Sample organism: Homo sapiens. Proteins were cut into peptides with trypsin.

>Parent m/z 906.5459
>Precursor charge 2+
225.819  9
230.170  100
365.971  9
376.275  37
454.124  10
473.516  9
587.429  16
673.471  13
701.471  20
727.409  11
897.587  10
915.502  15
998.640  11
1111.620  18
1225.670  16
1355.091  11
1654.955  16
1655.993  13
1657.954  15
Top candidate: (tmt)-K(tmt)NPVTSTYSK(tmt)
ID confidence: firm, 99%
PTMs: a TMT 6/10/11-plex tag on the N-terminus, a TMT 6/10/11-plex tag on K1 and a TMT 6/10/11-plex tag on K10 | Explained intensity: 74% | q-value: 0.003 | Protein: 5'-AMP-activated protein kinase catalytic subunit alpha-1 (PRKAA1, Q13131) | Protein positions: 448-457 | Precursor neutral mass: 1811.077 Da | Order taken from the database: P3-V4, T7-S9
Assigned peaks:
m/z 376.28: y1
m/z 727.41: y4
m/z 915.50: y6
m/z 1111.62: y8
m/z 1225.67: y9
m/z 587.43: b1
m/z 701.47: b2
m/z 897.59: b4
m/z 998.64: b5
m/z 673.47: a2
m/z 230.17: intact tag